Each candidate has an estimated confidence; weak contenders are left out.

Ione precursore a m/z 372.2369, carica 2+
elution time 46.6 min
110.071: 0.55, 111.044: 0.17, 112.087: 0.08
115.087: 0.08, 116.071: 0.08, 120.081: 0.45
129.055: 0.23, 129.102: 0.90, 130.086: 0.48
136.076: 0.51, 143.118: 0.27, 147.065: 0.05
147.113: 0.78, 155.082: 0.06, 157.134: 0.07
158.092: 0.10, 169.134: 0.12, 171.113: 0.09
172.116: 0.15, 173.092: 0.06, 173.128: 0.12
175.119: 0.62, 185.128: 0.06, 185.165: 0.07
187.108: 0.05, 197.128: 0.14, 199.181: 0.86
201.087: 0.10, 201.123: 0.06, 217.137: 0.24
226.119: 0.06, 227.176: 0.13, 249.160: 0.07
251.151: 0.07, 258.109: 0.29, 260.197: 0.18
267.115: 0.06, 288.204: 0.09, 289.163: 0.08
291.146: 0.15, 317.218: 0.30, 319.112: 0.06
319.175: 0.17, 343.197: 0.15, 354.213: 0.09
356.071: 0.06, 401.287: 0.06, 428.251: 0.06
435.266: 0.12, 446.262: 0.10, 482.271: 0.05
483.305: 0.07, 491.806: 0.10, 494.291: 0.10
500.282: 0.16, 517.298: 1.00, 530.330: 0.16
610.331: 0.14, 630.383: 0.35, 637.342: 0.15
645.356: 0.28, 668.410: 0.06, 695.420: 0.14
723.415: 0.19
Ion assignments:
147.113: y1+
260.197: y2+
317.218: y3+
446.262: y4+
517.298: y5+
630.383: y6+
227.176: b2+
129.102: y1-H2O+
130.086: y1-NH3+
428.251: y4-H2O+
199.181: a2+
258.109: internal-AEG
Peptide: LIAEGLK [confident]
Calculated monoisotopic mass: 742.4589 Da | Explained intensity: 42% | Order not shown by the fragments: none

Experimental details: Proteins were cut into peptides with trypsin. MS/MS on Orbitrap Exploris 480, fragmentation by HCD.